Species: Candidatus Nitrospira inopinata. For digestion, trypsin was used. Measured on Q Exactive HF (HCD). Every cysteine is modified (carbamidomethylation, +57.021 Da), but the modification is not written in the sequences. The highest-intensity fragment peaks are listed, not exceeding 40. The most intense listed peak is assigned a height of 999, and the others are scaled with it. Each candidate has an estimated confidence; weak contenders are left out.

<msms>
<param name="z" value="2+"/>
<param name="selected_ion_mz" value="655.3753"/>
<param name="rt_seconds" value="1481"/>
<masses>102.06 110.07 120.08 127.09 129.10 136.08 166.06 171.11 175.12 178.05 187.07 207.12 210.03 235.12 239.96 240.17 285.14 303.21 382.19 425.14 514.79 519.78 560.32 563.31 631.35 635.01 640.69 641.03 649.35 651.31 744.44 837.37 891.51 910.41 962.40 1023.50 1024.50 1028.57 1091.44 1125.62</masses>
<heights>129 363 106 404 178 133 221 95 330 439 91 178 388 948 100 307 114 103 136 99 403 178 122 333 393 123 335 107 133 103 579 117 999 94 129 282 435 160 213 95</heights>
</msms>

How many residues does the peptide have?
Residues: 12.

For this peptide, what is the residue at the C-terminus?
R (arginine).

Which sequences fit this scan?
LAPHFIAVANTR
Match confidence: 99%

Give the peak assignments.
imm(H) (110.07), imm(F) (120.08), y_1 (175.12), PHF internal (382.19), y_9²⁺ (514.79), y_5 (560.32), y_10²⁺ (563.31), y_6 (631.35), y_7 (744.44), y_8 (891.51), y_9 (1028.57), y_10 (1125.62)

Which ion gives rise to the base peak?
It is y_8 at m/z 891.51: the last 8 residues (FIAVANTR), charge 1+.